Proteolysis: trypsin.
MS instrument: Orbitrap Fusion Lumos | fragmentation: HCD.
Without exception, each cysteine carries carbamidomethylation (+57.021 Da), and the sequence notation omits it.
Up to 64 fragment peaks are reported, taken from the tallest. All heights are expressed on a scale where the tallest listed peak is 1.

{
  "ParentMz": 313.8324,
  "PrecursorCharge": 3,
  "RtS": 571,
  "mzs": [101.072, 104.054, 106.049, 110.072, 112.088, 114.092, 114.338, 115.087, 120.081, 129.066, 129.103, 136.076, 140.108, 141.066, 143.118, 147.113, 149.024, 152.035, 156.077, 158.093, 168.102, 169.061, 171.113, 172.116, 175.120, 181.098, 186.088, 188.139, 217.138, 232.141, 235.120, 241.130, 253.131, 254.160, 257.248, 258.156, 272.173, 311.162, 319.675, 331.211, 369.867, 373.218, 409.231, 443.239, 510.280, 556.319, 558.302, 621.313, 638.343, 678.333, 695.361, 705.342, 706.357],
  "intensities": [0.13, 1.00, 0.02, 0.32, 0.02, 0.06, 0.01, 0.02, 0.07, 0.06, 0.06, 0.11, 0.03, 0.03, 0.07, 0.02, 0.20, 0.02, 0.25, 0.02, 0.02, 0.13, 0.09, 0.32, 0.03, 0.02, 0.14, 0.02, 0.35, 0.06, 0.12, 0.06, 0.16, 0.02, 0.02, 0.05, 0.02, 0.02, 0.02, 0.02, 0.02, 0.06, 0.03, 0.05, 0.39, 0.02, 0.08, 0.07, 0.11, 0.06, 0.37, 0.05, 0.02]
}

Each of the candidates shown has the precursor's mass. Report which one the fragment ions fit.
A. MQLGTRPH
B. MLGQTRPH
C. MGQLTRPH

Candidate B, MLGQTRPH.

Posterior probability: 99%
Marked peaks:
* 101.072 = imm. Q
* 104.054 = imm. M
* 110.072 = imm. H
* 112.088 = imm. R-NH3
* 143.118 = int LG-CO
* 156.077 = y1
* 158.093 = int GQ-CO
* 171.113 = int LG
* 186.088 = int GQ
* 217.138 = a2
* 235.120 = y2-H2O
* 253.131 = y2
* 254.160 = int RP
* 258.156 = int TR
* 311.162 = y5-NH3++
* 319.675 = y5++
* 409.231 = y3
* 443.239 = int GQTR
* 510.280 = y4
* 621.313 = y5-NH3
* 638.343 = y5
* 678.333 = y6-NH3
* 695.361 = y6